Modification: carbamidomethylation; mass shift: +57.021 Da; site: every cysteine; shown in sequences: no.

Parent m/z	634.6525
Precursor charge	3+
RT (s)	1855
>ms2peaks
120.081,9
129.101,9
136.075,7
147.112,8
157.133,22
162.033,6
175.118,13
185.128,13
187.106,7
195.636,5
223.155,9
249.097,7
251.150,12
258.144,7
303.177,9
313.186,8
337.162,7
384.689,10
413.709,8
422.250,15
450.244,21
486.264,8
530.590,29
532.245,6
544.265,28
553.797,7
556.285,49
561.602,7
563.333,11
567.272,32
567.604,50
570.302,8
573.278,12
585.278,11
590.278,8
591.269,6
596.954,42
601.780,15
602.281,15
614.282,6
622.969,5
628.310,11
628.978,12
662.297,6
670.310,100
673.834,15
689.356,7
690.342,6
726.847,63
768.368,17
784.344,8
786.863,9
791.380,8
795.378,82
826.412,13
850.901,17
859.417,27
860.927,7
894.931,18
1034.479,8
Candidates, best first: {"LAQHIHDRYPDFSFR": "99%"}
Molecular formula: C87H124N26O23; Bonds covered: 11 of 14; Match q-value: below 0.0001; Order not fixed by the main ion series: P10-D11, F12-F14
Labelled peaks: 120.081 = imm F; 136.075 = imm Y; 157.133 = a2; 175.118 = y1; 185.128 = b2; 223.155 = HI-CO internal; 251.150 = HI internal; 313.186 = b3; 337.162 = AQH internal; 384.689 = y6++; 422.250 = a4; 450.244 = b4; 486.264 = b8++; 530.590 = y12+++; 544.265 = y8++; 556.285 = y4; 563.333 = b5; 573.278 = y13+++; 596.954 = y14+++; 601.780 = y9++; 602.281 = y9++ 13C; 628.978 = precursor-NH3+++; 670.310 = y10++; 673.834 = b11++; 726.847 = y11++; 768.368 = y6; 786.863 = y12-NH3++; 795.378 = y12++; 850.901 = y13-NH3++; 859.417 = y13++; 894.931 = y14++

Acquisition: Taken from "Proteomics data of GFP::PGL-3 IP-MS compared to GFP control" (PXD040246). organism=Caenorhabditis elegans. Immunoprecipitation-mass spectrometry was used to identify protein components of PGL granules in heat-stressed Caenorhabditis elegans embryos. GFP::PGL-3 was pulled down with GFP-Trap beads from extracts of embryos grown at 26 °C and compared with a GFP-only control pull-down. Experimental condition: material: embryos; treatment: heat stress (26 °C); extract: GFP-Trap immunoprecipitation. The proteins were cleaved with trypsin. Mass spectrometer: Orbitrap Exploris 480. Fragmentation method: HCD.